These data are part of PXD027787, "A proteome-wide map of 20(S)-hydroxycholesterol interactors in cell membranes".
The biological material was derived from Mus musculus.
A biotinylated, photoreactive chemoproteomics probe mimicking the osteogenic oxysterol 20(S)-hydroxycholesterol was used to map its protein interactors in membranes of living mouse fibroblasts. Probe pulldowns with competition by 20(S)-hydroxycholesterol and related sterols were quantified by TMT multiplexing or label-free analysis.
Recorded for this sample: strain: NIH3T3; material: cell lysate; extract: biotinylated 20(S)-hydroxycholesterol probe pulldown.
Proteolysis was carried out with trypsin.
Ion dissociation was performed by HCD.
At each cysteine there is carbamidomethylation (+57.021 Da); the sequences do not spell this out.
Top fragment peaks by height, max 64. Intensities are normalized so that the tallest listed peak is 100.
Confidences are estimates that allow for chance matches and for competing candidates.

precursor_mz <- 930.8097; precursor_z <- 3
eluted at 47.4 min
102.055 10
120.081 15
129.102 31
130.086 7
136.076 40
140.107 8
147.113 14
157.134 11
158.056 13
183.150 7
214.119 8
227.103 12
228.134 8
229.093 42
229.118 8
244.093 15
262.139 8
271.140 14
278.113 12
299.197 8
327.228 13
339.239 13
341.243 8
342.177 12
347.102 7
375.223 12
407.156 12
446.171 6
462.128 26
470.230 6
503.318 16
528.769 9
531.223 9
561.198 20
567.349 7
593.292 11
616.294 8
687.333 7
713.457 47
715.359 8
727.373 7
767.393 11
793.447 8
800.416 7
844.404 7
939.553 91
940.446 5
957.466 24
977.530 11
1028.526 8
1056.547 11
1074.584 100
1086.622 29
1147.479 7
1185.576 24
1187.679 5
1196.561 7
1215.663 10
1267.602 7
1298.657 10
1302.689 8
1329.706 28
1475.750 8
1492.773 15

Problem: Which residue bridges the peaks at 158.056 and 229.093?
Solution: The peaks are 71.037 apart, matching alanine (A) with residue mass 71.037.

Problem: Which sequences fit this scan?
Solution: [Carbamyl]-NALKQETEVELYNEFPEPIKLDK, probability 85%

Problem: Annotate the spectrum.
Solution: 102.055 = imm E; 120.081 = imm F; 129.102 = y1-H2O; 130.086 = y1-NH3; 136.076 = imm Y; 147.113 = y1; 158.056 = b1; 227.103 = int PE; 229.093 = b2; 229.118 = int EV; 244.093 = int NE; 262.139 = y2; 278.113 = int YN; 339.239 = int PIK; 342.177 = b3; 375.223 = y3; 407.156 = int YNE; 470.230 = b8-H2O^2+; 503.318 = y4; 528.769 = b9^2+; 567.349 = int PIKLD; 593.292 = b10^2+; 713.457 = y6; 727.373 = b6; 939.553 = y8; 940.446 = b8-NH3; 957.466 = b8; 1086.622 = y9; 1185.576 = b10; 1215.663 = y10; 1298.657 = b11; 1329.706 = y11; 1475.750 = y12-NH3; 1492.773 = y12

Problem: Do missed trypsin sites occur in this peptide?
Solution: 2 in total, after K4 and K20.

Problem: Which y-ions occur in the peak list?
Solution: y1, y2, y3, y4, y6, y8, y9, y10, y11 and y12.